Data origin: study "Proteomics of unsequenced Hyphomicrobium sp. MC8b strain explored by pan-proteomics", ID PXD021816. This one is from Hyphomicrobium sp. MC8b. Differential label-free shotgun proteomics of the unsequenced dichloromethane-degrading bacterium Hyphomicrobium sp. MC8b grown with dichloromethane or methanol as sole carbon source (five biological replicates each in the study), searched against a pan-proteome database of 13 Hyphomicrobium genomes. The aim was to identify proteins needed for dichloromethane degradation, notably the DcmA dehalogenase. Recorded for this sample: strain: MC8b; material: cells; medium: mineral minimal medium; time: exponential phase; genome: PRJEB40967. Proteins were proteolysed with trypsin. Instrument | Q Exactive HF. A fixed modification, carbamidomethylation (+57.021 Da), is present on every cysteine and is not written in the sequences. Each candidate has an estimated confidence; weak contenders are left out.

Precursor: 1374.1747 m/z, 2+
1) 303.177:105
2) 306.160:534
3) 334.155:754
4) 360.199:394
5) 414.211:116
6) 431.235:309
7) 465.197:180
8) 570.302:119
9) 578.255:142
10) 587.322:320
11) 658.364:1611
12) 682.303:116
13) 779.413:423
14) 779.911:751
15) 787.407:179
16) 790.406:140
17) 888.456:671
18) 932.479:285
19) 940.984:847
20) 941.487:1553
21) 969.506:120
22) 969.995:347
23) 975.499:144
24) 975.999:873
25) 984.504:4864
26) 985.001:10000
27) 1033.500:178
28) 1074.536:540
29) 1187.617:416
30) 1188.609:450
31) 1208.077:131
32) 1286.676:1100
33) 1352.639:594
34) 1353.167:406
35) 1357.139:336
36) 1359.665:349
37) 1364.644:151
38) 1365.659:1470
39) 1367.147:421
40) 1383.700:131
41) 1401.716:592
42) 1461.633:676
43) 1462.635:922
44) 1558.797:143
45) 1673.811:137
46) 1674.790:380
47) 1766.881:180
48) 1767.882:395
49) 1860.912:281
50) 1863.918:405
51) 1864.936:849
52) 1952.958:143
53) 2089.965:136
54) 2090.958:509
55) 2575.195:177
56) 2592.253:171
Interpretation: WFMLSDSPPERDVIWTEAGVAGAGR
How sure: strong
Monoisotopic mass: 2746.3173 Da | Precursor error: +6.4 ppm | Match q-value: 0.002
Identified fragments:
ion	m/z
y3	303.177
a2	306.160
b2	334.155
y4	360.199
y5-NH3	414.211
y5	431.235
b3	465.197
y7-NH3	570.302
y7	587.322
y8	658.364
y15 2+	779.413
y15 2+ M+1	779.911
y9	787.407
y10	888.456
y18-NH3 2+	932.479
y18 2+	940.984
y18 2+ M+1	941.487
y19-H2O 2+	975.499
y19-NH3 2+	975.999
y19 2+	984.504
y19 2+ M+1	985.001
y20-NH3 2+	1033.500
y11	1074.536
y12	1187.617
y13	1286.676
p-NH3 2+	1365.659
y14-H2O	1383.700
y14	1401.716
b12	1461.633
b12 M+1	1462.635
b14	1673.811
y17-NH3	1766.881
y18-NH3	1863.918
y18-NH3 M+1	1864.936
b17	2089.965